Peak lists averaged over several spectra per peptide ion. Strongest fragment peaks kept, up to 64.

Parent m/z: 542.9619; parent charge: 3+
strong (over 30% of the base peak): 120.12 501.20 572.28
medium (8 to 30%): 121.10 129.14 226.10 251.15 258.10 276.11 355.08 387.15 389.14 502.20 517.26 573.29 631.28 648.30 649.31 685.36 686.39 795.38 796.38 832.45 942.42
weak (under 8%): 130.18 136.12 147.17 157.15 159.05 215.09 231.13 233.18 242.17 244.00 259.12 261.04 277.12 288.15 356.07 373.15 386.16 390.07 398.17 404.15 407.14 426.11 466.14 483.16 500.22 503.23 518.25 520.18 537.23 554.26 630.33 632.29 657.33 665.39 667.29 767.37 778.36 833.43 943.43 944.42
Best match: KFIQMFFLAPQEK
P(correct): 99%
Intensity explained: 72% | Cleavages seen: 8 of 12
Annotation:
y1: 147.17
y3: 404.15
y4: 501.20
y4++: 251.15
y5: 572.28
y6: 685.36
y7: 832.45
b4: 517.26
b5: 648.30
b6: 795.38
b6++: 398.17
b7: 942.42
y1-H2O: 129.14
y3-H2O: 386.16
y3-NH3: 387.15
y4-H2O: 483.16
y5-H2O: 554.26
b4-NH3: 500.22
b5-H2O: 630.33
b5-NH3: 631.28
b6-NH3: 778.36
b2-H2O or y2-H2O: 258.10
y2 or b2: 276.11
b3 or b6-H2O++: 389.14
imm(F): 120.12
y4 iso1: 502.20
y5 iso1: 573.29
b5-NH3 iso1: 632.29
y6 iso1: 686.39
b6 iso1: 796.38
y7 iso1: 833.43
b7 iso1: 943.43

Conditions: This one is from Zea mays. Fragmentation was carried out by HCD. Fragment masses are of low resolution, good to about 0.5 m/z.